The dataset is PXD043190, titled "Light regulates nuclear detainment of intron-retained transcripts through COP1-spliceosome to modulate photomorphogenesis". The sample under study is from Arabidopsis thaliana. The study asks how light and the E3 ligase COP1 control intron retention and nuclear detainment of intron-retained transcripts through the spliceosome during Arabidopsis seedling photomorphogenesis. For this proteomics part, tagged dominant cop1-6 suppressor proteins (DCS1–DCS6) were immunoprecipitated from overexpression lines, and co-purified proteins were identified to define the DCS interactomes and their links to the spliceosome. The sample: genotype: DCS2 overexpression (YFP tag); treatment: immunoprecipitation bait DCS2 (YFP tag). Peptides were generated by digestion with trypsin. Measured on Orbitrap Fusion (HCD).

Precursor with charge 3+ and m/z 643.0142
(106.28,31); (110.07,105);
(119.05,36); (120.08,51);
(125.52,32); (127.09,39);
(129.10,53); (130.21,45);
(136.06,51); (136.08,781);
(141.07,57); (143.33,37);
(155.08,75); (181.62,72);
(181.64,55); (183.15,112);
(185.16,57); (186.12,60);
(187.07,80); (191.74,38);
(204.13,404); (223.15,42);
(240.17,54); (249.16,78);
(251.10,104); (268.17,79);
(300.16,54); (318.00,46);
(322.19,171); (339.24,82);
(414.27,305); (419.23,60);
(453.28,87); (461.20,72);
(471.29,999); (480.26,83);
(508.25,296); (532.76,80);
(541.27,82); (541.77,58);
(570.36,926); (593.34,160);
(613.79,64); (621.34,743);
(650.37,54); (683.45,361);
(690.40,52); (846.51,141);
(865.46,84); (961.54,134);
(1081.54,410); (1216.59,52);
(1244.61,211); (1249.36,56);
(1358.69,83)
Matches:
  ADLAHLPFTDYLVGPIGK, probability 0.99
Elemental formula: C91H139N21O25 | Theoretical neutral mass: 1926.0251 Da | Error: -2.2 ppm | Share of listed intensity explained: 81% | Cleavages seen: 12 of 17 | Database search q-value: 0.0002 | Observed mass: 1926.021 Da | Specificity: one end was not made by the enzyme
Fragment matches: y5 (471.29), y6 (570.36), imm(Y) (136.08), b6 (621.34), b10 (1081.54), y2 (204.13), y7 (683.45), y4 (414.27), b5 (508.25), b11 (1244.61), internal LAH (322.19), a6 (593.34), y8 (846.51), y9 (961.54), imm(H) (110.07), b8 (865.46), a5 (480.26), b10++ (541.27), b2 (187.07), internal GPI (268.17), internal GP (155.08), b11-H2O++ (613.79), y2-H2O (186.12), b3 (300.16), y1-H2O (129.10), imm(F) (120.08), internal GP-CO (127.09)